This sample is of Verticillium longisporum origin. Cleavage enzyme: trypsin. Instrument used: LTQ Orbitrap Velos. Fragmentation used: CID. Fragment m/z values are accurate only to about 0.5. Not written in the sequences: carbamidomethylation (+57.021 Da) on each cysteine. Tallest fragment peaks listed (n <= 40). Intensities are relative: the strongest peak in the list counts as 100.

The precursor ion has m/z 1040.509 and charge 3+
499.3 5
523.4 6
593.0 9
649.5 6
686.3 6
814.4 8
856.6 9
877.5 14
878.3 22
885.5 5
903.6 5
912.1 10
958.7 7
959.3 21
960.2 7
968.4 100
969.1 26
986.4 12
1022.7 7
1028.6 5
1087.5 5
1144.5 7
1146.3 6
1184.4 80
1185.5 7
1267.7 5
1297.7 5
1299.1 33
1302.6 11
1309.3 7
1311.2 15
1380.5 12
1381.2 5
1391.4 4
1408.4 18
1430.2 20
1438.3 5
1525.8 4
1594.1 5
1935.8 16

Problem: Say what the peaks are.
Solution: {"523.4": "y4", "686.3": "y5 +Y", "814.4": "y6 +Q", "885.5": "y7 +A", "986.4": "y8 +T", "1087.5": "y9 +T", "1184.4": "y10 +P", "593.0": "y10²⁺", "1297.7": "y11 +L", "649.5": "y11²⁺", "1525.8": "y13 +NN", "856.6": "y14²⁺ +W", "1311.2": "y22²⁺", "499.3": "b5", "1146.3": "b11", "1309.3": "b12 +Y", "1408.4": "b13 +V", "912.1": "b16²⁺ +WNN", "1935.8": "b17 +L", "968.4": "b17²⁺", "1299.1": "b23²⁺", "1380.5": "b24²⁺ +Y", "1430.2": "b25²⁺ +V", "959.3": "b17-H2O²⁺", "1144.5": "b21-H2O²⁺", "1302.6": "y22-NH3²⁺ or y22-H2O²⁺", "1185.5": "y10 isotope"}

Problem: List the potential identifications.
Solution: VALTNPSANDYYVWNNLPTTAQYYVNK (0.99)

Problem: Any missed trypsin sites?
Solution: None.

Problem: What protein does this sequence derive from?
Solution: Secreted beta-glucosidase sun1 like protein (HYQ45_017778, A0A8I2Z3C3), residues 317 to 343 (other genes whose proteins hold it: 3).

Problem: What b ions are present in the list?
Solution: b5, b11, b12, b13, b16, b17, b23, b24 and b25.